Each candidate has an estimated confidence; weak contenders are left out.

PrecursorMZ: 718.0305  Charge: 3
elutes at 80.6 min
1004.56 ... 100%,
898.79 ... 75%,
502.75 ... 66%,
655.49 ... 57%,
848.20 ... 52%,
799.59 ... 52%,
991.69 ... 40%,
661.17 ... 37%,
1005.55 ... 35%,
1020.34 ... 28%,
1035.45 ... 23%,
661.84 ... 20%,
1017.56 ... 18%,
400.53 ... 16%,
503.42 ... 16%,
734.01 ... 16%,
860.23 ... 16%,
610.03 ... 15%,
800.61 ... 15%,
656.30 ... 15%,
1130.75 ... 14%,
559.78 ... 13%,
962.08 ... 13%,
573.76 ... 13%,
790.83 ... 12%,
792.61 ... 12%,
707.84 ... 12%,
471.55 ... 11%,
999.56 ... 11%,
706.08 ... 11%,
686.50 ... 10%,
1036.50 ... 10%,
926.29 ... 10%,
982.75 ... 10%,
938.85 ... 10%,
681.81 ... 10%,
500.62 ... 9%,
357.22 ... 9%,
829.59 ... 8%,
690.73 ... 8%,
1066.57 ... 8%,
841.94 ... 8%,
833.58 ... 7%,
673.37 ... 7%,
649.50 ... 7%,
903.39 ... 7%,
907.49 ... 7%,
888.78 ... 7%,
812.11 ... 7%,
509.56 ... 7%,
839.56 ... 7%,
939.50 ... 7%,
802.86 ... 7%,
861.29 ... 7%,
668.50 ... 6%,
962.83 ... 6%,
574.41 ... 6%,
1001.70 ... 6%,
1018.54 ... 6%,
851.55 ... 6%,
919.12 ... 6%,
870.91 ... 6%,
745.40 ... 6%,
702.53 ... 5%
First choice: LGWTDLFTTIPDMTYHIK
Est. probability: 99%
Modified residues: none; Mass error: -0.6 ppm; Explained intensity: 52%; Species: Trypanosoma brucei; Neutral mass: 2151.070 Da; Order not shown by the fragments: M13-K18
Interpreted peaks: 357.22 b3, 502.75 y8^2, 559.78 y9^2 or y14-H2O^3, 610.03 y10^2, 668.50 b6-H2O, 686.50 b6, 734.01 y12^2, 790.83 y13^2, 792.61 y6, 833.58 b7, 848.20 y14^2, 898.79 y15^2, 907.49 y7, 991.69 y16^2, 1004.56 y8, 1005.55 y8 M+1, 1017.56 b9-H2O, 1018.54 b9-H2O M+1, 1020.34 y17^2, 1035.45 b9, 1036.50 b9 M+1

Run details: Organism(s): Trypanosoma brucei brucei TREU927. Sample conditions: strain: TREU927; material: affinity-purified mitoribosomal small subunit assembly intermediate. Digestion was done with trypsin. Which instrument? LTQ Orbitrap Elite. Low-resolution MS/MS; allow 0.5 m/z on fragment masses.